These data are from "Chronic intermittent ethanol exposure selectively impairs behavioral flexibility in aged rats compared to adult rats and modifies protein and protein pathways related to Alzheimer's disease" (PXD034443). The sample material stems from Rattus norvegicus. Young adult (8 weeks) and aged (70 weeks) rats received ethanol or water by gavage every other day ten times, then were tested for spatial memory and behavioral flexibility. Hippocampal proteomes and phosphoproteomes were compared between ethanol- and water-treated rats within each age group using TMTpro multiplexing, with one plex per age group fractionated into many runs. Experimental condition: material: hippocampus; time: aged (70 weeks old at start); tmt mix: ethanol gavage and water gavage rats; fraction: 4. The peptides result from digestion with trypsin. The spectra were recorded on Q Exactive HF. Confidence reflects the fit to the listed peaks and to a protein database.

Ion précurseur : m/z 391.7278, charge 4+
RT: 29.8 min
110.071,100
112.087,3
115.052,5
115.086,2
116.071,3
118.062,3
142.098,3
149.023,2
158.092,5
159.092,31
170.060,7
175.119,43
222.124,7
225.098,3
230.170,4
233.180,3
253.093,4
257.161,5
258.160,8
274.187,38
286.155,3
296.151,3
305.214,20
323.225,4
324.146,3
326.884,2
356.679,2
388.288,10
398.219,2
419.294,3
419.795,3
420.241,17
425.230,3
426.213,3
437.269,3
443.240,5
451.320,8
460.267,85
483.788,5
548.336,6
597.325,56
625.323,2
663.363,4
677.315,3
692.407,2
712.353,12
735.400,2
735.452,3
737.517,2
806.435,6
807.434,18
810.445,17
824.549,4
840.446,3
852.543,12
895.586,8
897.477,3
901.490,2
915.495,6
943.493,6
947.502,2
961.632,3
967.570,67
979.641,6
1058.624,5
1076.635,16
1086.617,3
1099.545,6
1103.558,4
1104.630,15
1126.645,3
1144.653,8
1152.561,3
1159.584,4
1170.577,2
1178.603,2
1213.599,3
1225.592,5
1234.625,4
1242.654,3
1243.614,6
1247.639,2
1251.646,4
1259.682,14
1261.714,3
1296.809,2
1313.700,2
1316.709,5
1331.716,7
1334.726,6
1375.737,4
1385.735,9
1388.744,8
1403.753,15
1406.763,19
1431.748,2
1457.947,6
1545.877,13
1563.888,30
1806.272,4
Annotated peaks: 110.07 = immonium H, 112.09 = immonium R-NH3, 158.09 = y(1)-NH3, 159.09 = immonium W, 175.12 = y(1), 222.12 = y(3)-NH3^2+, 225.10 = int(DH-CO), 253.09 = int(DH), 257.16 = y(2)-NH3, 258.16 = int(WV-CO), 274.19 = y(2), 286.16 = int(WV), 296.15 = int(HW-CO), 305.21 = tag ion, 324.15 = int(HW), 356.68 = y(5)^2+, 420.24 = b(1), 443.24 = y(3)-NH3, 460.27 = y(3), 548.34 = int(K[TMTpro]D), 597.33 = y(4), 712.35 = y(5), 824.55 = a(2), 852.54 = b(2), 967.57 = b(3), 1076.64 = a(4), 1086.62 = b(4)-H2O, 1104.63 = b(4), 1126.65 = y(6)-H2O, 1144.65 = y(6), 1563.89 = p
Best hit: [TMTpro]-DK[TMTpro]DHWVR
Confidence in the match: near certain, 99%
Other possibilities: n/a
Calculated mass: 1562.8815 Da | Matched intensity: 64% | Bond coverage: 6 of 6 | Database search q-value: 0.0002 | Source protein: Protein-lysine N-trimethyltransferase SMYD5 (Smyd5, D3ZII8) | Residues: 182-188 | Observed mass: 1562.882 Da | Residues the ladder does not order: none